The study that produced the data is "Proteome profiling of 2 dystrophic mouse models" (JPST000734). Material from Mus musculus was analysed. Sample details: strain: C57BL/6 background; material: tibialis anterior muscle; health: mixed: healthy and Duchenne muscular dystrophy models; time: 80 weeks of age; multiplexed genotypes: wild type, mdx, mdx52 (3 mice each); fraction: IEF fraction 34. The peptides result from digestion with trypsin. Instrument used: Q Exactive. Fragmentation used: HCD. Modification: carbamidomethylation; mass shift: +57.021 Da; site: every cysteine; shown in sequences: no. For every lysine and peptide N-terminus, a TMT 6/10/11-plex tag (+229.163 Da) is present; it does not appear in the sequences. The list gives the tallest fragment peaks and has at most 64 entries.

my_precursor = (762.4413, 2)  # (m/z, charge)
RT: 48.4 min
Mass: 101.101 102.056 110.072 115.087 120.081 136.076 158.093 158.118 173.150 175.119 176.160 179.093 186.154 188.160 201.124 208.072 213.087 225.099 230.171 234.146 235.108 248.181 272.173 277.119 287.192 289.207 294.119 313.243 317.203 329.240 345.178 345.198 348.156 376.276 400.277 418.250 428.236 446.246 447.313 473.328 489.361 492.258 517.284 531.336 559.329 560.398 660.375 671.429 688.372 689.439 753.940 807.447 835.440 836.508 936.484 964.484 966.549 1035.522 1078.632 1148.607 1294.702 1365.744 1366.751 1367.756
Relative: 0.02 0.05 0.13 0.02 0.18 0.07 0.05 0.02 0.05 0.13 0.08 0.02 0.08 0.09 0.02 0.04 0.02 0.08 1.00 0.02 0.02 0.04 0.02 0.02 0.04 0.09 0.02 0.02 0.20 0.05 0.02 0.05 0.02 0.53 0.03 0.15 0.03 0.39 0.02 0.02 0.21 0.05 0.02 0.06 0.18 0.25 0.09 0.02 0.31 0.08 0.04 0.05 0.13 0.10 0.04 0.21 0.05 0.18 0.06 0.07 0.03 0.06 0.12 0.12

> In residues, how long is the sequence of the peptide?
It has 9 residues.

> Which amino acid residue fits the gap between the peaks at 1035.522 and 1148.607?
The step is 113.085; leucine or isoleucine (L/I) has residue mass 113.084 and matches it.

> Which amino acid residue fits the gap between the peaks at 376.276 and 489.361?
A difference of 113.085 is observed; it matches leucine or isoleucine (L/I), residue mass 113.084.

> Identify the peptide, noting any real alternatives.
SELEFEALK
Probability correct: 99%

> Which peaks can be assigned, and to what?
y1	376.276
y2	489.361
y3	560.398
y4	689.439
y5	836.508
y7	1078.632
b1	317.203
b2	446.246
b3	559.329
b4	688.372
b5	835.440
b6	964.484
b7	1035.522
b8	1148.607
y4-H2O	671.429
b2-H2O	428.236
a1	289.207
a2	418.250
a3	531.336
a4	660.375
a5	807.447
a6	936.484
int. EF	277.119
int. FEA	348.156
imm. E	102.056
imm. F	120.081
whole tag	230.171

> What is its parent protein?
WD repeat-containing protein 44 (Wdr44, Q6NVE8), residues 264 to 272.